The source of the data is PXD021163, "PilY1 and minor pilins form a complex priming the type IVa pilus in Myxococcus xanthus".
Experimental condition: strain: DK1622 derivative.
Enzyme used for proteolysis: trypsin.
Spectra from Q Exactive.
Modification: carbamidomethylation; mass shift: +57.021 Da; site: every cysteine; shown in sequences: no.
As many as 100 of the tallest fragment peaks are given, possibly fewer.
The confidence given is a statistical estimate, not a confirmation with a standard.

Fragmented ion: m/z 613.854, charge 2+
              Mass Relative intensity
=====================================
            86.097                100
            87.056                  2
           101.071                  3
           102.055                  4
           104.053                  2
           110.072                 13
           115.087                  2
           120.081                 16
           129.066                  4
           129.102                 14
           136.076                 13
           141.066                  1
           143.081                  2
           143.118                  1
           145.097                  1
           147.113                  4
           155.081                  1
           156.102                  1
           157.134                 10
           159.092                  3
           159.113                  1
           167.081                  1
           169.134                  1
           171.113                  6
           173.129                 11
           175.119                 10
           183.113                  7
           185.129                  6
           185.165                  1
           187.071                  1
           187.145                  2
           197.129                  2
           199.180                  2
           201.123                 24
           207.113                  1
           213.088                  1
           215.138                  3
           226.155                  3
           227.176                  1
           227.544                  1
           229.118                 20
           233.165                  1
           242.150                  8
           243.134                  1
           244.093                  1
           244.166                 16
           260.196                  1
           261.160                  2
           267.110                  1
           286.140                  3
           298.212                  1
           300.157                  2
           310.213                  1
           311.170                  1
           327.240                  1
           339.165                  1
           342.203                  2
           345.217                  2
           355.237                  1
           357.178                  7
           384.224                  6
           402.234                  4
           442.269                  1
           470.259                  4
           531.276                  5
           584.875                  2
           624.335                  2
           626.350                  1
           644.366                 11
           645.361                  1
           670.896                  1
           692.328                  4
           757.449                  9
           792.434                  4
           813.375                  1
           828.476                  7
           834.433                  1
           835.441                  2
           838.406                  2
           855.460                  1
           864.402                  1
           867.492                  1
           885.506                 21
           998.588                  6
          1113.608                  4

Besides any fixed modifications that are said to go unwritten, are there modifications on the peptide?
No, none to report.

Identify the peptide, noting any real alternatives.
LDLGALLEGTPK
Estimated confidence: 99%
Competing matches: none in contention

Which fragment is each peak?
86.097 (imm. L/I), 101.071 (GA-CO internal), 102.055 (imm. E), 129.066 (GA internal), 129.102 (y1-H2O), 143.118 (LG-CO internal), 147.113 (y1), 157.134 (AL-CO internal), 171.113 (LG internal), 185.129 (AL internal), 187.071 (EG internal), 199.180 (LL-CO internal), 201.123 (a2), 215.138 (LE-CO internal), 226.155 (y2-H2O), 227.176 (LL internal), 229.118 (b2), 242.150 (LGA internal), 243.134 (LE internal), 244.166 (y2), 286.140 (DLG internal), 298.212 (ALL internal), 300.157 (LEG internal), 342.203 (b3), 345.217 (y3), 355.237 (LGAL internal), 357.178 (DLGA internal), 384.224 (y4-H2O), 402.234 (y4), 442.269 (a5), 470.259 (b5), 531.276 (y5), 626.350 (y6-H2O), 644.366 (y6), 757.449 (y7), 828.476 (y8), 867.492 (y9-H2O), 885.506 (y9), 998.588 (y10), 1113.608 (y11)

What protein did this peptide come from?
Alpha-2-macroglobulin (MXAN_2974, Q1D840), residues 223 to 234.

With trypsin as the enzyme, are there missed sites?
Missed cleavages: none.

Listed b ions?
b2, b3 and b5.